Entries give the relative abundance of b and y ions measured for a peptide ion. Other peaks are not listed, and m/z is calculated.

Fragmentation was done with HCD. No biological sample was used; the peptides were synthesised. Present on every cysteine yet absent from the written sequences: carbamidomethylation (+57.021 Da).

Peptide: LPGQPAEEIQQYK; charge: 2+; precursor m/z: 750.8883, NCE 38
-----
147.113   34 y1
211.144   41 b2
268.166   37 b3
310.176   47 y2
396.224   39 b4
438.235   20 y3
553.280   8 y9++
566.293   39 y4
679.377   34 y5
693.357   5 b7
694.346   5 y12++
808.420   25 y6
822.399   21 b8
935.483   6 b9
937.463   21 y7
1008.500   20 y8
1105.552   100 y9
1290.632   11 y11
-----

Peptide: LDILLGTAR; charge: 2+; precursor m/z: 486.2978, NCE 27
-----
175.119   3 y1
229.118   28 b2
246.156   2 y2
259.158   1 y5++
315.700   1 y6++
342.202   57 b3
347.204   5 y3
372.242   4 y7++
404.225   89 y4
455.286   26 b4
517.309   100 y5
568.370   4 b5
625.392   1 b6
630.393   69 y6
726.440   1 b7
743.477   33 y7
858.504   19 y8
-----

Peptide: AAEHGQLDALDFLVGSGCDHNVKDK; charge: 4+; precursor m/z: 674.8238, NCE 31
-----
143.081   4 b2
147.113   25 y1
262.140   24 y2
354.177   6 b7++
390.235   10 y3
409.183   4 b4
411.691   14 b8++
447.209   13 b9++
503.751   5 b10++
536.746   10 y9++
561.265   25 b11++
580.262   19 y10++
594.263   18 b6
603.346   9 y5
608.772   95 y11++
634.799   9 b12++
658.307   100 y12++
691.341   5 b13++
707.347   15 b7
714.849   27 y13++
740.405   11 y6
788.383   17 y14++
822.374   24 b8
845.896   23 y15++
893.411   50 b9
902.438   4 y16++
1006.495   8 b10
1015.463   5 y8
1121.522   37 b11
1216.537   11 y11
1268.591   12 b12
1315.606   4 y12
-----

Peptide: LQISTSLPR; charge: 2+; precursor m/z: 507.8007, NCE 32
-----
175.119   2 y1
242.150   87 b2
272.172   11 y2
287.171   1 y5++
330.687   1 y6++
355.234   4 b3
385.256   4 y3
387.229   1 y7++
451.259   1 y8++
472.288   11 y4
543.314   1 b5
573.336   14 y5
630.346   1 b6
660.367   69 y6
743.430   1 b7
773.452   100 y7
901.510   3 y8
-----

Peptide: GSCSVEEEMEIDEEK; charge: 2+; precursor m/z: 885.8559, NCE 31
-----
147.113   13 y1
276.155   15 y2
305.091   15 b3
405.198   16 y3
520.225   84 y4
633.309   40 y5
762.352   46 y6
893.392   35 y7
1022.435   46 y8
1138.403   14 b10
1151.477   63 y9
1280.520   100 y10
1379.588   24 y11
1466.620   19 y12
-----

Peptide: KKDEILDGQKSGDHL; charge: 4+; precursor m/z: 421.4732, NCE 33
-----
129.102   69 b2++
132.102   13 y1
186.616   2 b3++
251.137   3 b4++
257.197   8 b2
264.624   2 y5++
269.161   35 y2
307.679   8 b5++
319.486   1 y9+++
328.672   8 y6++
357.181   3 y10+++
364.221   2 b6++
372.224   5 b3
384.188   17 y3
392.701   3 y7++
421.212   63 y8++
441.209   16 y4
450.245   3 b8++
472.244   1 b13+++
478.725   100 y9++
501.267   17 b4
517.930   1 b14+++
518.930   1 y14+++
528.241   48 y5
535.267   44 y10++
578.322   1 b10++
591.809   2 y11++
614.351   20 b5
656.331   19 y12++
656.336   19 y6
707.862   1 b13++
727.435   2 b6
784.395   1 y7
841.416   4 y8
899.483   1 b8
956.443   4 y9
1027.542   1 b9
-----